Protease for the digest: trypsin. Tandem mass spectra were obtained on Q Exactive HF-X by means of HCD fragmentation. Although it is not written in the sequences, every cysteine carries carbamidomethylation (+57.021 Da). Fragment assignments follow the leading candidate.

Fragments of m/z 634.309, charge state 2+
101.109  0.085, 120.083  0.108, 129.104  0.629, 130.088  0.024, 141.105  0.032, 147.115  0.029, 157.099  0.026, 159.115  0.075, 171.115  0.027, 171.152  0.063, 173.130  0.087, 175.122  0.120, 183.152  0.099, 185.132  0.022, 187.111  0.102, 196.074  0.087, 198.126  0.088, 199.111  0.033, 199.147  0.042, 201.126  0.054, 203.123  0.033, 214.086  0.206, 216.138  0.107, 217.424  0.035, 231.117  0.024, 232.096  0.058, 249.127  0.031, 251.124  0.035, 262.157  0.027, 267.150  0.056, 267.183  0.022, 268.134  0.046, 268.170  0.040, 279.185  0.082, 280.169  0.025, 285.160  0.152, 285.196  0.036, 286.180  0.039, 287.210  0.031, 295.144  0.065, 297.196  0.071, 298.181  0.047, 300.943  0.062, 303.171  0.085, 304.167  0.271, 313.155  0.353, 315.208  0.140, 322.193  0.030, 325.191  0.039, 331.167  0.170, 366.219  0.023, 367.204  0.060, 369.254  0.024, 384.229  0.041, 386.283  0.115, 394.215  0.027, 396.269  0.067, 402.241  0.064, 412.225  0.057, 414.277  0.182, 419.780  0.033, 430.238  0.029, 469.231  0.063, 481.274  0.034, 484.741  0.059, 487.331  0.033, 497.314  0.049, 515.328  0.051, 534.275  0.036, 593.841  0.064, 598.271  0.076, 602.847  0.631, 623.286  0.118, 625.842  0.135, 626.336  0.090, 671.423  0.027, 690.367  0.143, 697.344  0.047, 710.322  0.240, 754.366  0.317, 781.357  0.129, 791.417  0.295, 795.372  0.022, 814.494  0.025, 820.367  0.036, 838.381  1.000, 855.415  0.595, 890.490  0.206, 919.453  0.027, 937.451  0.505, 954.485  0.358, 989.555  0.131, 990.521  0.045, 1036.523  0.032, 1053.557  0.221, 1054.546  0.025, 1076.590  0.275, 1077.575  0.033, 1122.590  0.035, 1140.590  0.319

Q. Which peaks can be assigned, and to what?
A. y1 (175.122) | y2 (304.167) | y5 (623.286) | y6 (710.322) | y7 (781.357) | y8 (838.381) | y9 (937.451) | y9(2+) (469.231) | y10 (1036.523) | b3 (232.096) | b4 (331.167) | b5 (430.238) | y8-18 (820.367) | b3-18 (214.086) | b4-18 (313.155) | b5-18 (412.225) | a4 (303.171) | a5 (402.241) | internal-SVV-18 (268.170) | internal-SVV (286.180) | imm(F) (120.083)

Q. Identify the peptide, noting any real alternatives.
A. GSSVVGASGFDER (confidence 99%)
Likely also present: KSVVTGVEM(+15.99)FR, 2+, precursor 634.85. Ions: b2 (216.138) | b3 (315.208) | y2 (322.193) | b4 (414.277) | b5 (515.328) | y4 (598.271) | b7 (671.423) | y5 (697.344) | y6 (754.366) | y7 (855.415) | y8 (954.485) | y9 (1053.557) | y10 (1140.590)